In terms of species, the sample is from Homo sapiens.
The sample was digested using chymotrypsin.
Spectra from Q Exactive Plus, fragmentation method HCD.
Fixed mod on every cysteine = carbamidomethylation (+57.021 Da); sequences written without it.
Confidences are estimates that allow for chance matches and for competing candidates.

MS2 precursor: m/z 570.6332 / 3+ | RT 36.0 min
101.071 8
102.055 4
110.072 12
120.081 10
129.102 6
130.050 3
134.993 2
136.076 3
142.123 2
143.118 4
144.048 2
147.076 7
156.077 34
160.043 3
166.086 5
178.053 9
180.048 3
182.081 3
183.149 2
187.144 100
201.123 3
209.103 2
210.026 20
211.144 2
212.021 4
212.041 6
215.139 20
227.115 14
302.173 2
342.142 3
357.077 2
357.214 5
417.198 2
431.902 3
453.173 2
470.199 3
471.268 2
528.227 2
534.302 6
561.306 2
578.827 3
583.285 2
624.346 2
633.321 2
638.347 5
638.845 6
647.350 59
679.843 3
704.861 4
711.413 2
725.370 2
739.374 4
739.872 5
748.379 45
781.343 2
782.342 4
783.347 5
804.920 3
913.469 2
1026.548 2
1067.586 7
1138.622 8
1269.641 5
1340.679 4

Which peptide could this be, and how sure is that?
1. TLSDPETRVKIQDAH (confidence 99%)

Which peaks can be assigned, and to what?
101.071 [imm(Q)], 102.055 [imm(E)], 110.072 [imm(H)], 156.077 [y1], 187.144 [a2], 201.123 [internal LS], 209.103 [y2-H2O], 215.139 [b2], 227.115 [y2], 302.173 [b3], 342.142 [y3], 417.198 [b4], 453.173 [y4-NH3], 470.199 [y4], 534.302 [y9++], 583.285 [y5], 638.347 [y11-H2O++], 638.845 [y11-H2O++ 13C], 647.350 [y11++], 704.861 [y12++], 711.413 [internal PETRVK], 739.374 [y13-H2O++], 739.872 [y13-NH3++], 748.379 [y13++], 804.920 [y14++], 1067.586 [y9]